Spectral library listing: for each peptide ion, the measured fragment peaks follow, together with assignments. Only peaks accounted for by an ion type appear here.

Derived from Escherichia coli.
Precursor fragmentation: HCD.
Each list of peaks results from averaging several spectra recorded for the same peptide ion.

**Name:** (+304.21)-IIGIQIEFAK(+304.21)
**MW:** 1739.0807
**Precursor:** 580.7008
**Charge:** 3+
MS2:
101.072 [377] = immonium Q
102.056 [187] = immonium E
143.120 [164] = int IG-CO
171.114 [129] = int IG
214.157 [81] = int IQ-CO
215.141 [85] = int IE-CO
242.152 [109] = int IQ
243.135 [108] = int IE
299.174 [67] = int GIQ
305.212 [360] = whole tag
390.302 [134] = a1
418.298 [818] = b1
451.320 [738] = y1
522.357 [534] = y2
531.383 [320] = b2
588.405 [999] = b3
669.428 [384] = y3
673.494 [97] = a4
701.491 [426] = b4
780.459 [71] = y4-H2O
798.471 [203] = y4
829.550 [591] = b5
911.557 [70] = y5
942.630 [66] = b6
1071.684 [81] = b7
Match probability: 99%

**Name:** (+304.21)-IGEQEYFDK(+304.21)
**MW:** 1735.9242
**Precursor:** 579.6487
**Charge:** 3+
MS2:
101.072 [126] = immonium Q
102.056 [225] = immonium E
136.077 [999] = immonium Y
305.212 [168] = whole tag
390.301 [41] = a1
418.297 [326] = b1
451.319 [294] = y1
475.319 [103] = b2
566.347 [256] = y2
604.363 [163] = b3
713.419 [128] = y3
732.422 [134] = b4
833.470 [49] = a5
861.465 [250] = b5
876.477 [34] = y4
Match probability: 99%

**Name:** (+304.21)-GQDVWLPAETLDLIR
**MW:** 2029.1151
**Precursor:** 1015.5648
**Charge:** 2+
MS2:
101.072 [61] = immonium Q
141.103 [97] = int PA-CO
158.093 [74] = y1-NH3
159.093 [115] = immonium W
169.098 [72] = int PA
175.120 [559] = y1
288.206 [70] = y2
298.143 [90] = int PAE
305.211 [135] = whole tag
362.233 [352] = b1
399.191 [61] = int PAET
401.290 [644] = y3
462.298 [89] = a2
490.294 [228] = b2
605.321 [999] = b3
627.305 [122] = int PAETLD
676.396 [121] = a4
704.390 [405] = b4
730.453 [153] = y6
862.477 [92] = a5
863.492 [64] = a5 isotope
890.471 [464] = b5
1003.556 [491] = b6
1007.060 [102] = parent-NH3^2
1010.564 [73] = y9-NH3
1027.586 [790] = y9
1140.671 [288] = y10
1326.751 [280] = y11
1425.821 [244] = y12
1540.864 [104] = y13
1725.933 [497] = b13-NH3
Match probability: 99%

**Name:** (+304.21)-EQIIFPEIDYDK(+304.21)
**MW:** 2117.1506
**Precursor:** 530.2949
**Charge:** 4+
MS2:
101.072 [141] = immonium Q
102.056 [144] = immonium E
136.077 [999] = immonium Y
199.109 [361] = int PE-CO
217.135 [64] = int FP-CO
227.104 [655] = int PE
245.130 [107] = int FP
251.104 [166] = int DY-CO
279.100 [51] = int DY
305.211 [155] = whole tag
340.189 [89] = int PEI
374.173 [95] = int FPE
434.255 [422] = b1
451.321 [493] = y1
455.216 [283] = int PEID
534.319 [72] = a2
562.314 [733] = b2
566.345 [334] = y2
647.403 [100] = a3
675.399 [507] = b3
729.409 [115] = y3
788.484 [297] = b4
844.439 [129] = y4
935.551 [121] = b5
957.519 [52] = y5
Match probability: 99%

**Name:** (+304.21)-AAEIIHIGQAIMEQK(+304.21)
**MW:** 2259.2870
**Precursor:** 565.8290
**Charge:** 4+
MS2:
101.072 [198] = immonium Q
102.056 [280] = immonium E
104.054 [561] = immonium M
110.072 [999] = immonium H
223.157 [48] = int IH-CO
233.097 [122] = int ME-CO
251.152 [81] = int IH
257.126 [45] = int GQA
261.092 [128] = int ME
299.174 [59] = int IGQ
305.211 [143] = whole tag
376.250 [182] = b1
436.234 [52] = int HIGQ
447.287 [85] = b2
451.319 [713] = y1
470.284 [817] = b6^2
526.827 [220] = b7^2
561.367 [77] = y2-H2O
562.353 [268] = y2-NH3
576.331 [266] = b3
579.379 [199] = y2
619.368 [960] = b9^2
654.887 [939] = b10^2
689.417 [331] = b4
708.422 [180] = y3
711.430 [158] = b11^2
802.501 [539] = b5
839.464 [121] = y4
939.559 [104] = b6
Match probability: 99%